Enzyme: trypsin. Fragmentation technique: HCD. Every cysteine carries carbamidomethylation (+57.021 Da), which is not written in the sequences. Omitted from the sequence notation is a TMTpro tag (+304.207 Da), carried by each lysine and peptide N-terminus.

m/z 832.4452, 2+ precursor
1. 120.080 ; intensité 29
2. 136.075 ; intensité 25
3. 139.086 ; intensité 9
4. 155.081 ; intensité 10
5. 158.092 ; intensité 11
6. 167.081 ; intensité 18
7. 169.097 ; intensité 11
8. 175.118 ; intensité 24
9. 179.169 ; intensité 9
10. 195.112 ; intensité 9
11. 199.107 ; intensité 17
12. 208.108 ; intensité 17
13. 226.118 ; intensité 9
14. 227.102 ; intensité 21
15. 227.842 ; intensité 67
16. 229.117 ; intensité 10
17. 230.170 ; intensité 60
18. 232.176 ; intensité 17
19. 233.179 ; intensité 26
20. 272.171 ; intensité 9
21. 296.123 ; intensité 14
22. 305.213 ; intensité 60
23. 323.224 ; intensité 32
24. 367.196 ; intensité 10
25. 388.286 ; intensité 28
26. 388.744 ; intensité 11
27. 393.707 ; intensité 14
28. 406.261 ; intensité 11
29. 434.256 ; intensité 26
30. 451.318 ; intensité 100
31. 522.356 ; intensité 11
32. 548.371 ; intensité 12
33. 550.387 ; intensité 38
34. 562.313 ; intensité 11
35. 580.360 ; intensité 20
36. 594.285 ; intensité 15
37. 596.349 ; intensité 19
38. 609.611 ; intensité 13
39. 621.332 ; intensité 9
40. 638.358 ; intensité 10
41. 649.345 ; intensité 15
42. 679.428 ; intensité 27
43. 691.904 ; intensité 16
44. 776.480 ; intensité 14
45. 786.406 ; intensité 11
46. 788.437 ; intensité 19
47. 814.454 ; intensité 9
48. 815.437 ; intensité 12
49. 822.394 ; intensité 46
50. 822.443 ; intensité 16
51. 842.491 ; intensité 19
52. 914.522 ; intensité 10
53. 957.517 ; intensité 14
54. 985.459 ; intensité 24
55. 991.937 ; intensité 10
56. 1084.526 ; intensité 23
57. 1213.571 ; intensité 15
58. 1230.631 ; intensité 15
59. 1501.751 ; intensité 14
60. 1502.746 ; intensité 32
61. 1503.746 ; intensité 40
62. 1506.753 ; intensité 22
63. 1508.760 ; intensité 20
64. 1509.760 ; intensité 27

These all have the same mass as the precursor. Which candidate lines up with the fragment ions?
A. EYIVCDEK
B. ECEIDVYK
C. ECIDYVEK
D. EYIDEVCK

Choice C, ECIDYVEK. Count the b and y ions that match: 6 for A, 5 for B, 12 for C and 4 for D.

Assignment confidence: 99%
Marked peaks:
| m/z | ion |
|---|---|
| 451.32 | y1 +K |
| 580.36 | y2 +E |
| 679.43 | y3 +V |
| 842.49 | y4 +Y |
| 957.52 | y5 +D |
| 1230.63 | y7 +CI |
| 434.26 | b1 +E |
| 594.29 | b2 +C |
| 822.39 | b4 +ID |
| 985.46 | b5 +Y |
| 1084.53 | b6 +V |
| 1213.57 | b7 +E |
| 406.26 | a1 |
| 136.08 | Imm-Y |
| 305.21 | intact tag |